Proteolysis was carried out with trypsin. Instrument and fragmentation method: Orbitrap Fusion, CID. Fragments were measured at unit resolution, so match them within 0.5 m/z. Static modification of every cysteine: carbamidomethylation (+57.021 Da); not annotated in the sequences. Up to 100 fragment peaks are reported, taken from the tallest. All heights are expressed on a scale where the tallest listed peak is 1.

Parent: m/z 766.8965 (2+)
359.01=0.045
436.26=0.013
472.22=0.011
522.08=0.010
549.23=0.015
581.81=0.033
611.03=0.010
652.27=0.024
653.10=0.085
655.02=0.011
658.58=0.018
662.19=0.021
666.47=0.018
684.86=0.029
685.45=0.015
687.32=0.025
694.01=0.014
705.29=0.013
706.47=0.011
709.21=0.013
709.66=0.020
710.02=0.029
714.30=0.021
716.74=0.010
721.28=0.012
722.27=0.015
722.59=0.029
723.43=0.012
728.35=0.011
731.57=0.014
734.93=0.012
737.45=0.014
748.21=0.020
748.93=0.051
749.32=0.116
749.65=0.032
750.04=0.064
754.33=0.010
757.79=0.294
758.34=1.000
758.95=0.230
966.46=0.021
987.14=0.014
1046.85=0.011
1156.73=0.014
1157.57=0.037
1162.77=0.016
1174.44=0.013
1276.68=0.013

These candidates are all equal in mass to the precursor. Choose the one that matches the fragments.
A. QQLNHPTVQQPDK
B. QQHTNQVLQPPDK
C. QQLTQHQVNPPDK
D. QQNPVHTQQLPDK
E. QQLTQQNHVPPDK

Candidate D. Match counts for b and y ions: 7 for A, 5 for B, 5 for C, 9 for D and 5 for E.

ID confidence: 99%
Explained peaks: 359.01 y3; 581.81 y10++; 687.32 b6-NH3; 758.34 p-H2O++; 966.46 y8; 1157.57 b10-NH3